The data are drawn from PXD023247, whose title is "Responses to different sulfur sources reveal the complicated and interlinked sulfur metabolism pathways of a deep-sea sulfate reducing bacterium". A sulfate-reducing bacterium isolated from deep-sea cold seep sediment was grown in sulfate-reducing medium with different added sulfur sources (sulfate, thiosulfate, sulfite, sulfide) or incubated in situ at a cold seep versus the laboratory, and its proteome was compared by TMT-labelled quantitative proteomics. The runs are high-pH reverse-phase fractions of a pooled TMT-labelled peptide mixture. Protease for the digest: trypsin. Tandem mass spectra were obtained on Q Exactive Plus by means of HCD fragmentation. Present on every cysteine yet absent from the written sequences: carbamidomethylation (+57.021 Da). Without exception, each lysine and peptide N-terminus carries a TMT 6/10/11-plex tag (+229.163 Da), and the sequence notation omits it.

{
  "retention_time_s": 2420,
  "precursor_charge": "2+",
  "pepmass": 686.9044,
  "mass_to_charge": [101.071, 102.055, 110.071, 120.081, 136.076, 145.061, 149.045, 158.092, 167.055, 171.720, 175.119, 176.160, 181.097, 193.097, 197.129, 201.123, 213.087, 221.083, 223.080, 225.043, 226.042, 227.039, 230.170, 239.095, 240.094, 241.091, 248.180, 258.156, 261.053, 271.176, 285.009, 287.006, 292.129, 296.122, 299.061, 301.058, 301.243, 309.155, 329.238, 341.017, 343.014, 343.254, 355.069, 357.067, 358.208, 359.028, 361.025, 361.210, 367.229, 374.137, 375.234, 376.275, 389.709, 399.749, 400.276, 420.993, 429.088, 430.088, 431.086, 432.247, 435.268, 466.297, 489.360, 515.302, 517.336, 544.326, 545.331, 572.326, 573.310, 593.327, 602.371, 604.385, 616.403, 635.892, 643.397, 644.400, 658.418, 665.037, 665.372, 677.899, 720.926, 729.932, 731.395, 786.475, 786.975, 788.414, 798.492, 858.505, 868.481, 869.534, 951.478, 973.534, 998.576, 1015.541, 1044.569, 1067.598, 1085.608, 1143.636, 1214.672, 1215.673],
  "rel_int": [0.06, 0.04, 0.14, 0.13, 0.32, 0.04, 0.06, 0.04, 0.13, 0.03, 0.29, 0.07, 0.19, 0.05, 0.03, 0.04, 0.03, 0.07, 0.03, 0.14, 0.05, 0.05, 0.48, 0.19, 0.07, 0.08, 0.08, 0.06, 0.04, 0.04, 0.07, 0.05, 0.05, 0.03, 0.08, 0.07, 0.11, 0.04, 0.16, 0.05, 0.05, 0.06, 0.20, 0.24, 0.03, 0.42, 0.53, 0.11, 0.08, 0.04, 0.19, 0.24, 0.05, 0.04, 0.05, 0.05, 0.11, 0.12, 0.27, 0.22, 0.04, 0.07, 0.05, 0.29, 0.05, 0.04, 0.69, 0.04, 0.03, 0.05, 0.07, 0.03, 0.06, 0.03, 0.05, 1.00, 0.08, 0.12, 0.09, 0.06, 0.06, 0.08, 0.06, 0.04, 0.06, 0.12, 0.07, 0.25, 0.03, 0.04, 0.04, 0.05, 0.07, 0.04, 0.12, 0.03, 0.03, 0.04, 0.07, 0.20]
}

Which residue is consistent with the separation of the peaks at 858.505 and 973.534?
Delta = 115.029; match: aspartate (D) (residue mass 115.027).

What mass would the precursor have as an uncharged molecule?
1371.794 Da, where the mass equals 2 times (m/z − 1.00728).

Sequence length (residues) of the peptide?
11 residues in total.

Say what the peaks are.
175.119 = y1 +R; 375.234 = y3 +SI; 858.505 = y8; 973.534 = y9 +D; 1044.569 = y10 +A; 329.238 = b1 +V; 400.276 = b2 +A; 515.302 = b3 +D; 572.326 = b4 +G; 798.492 = b6 +LL; 869.534 = b7 +A; 998.576 = b8 +E; 1085.608 = b9 +S; 158.092 = y1-NH3; 271.176 = y2-NH3; 358.208 = y3-NH3; 1067.598 = b9-H2O; 301.243 = a1; 544.326 = a4; 677.899 = precursor-H2O^2; 102.055 = Imm-E; 230.170 = cleaved tag

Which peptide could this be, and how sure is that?
VADGLLAESIR
Reliability: 99%
Close rivals: n/a

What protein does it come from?
Cytochrome C (E8L03_18435, A0ABX6NLC8), residues 305 to 315 (not unique: other genes encoding it, 1).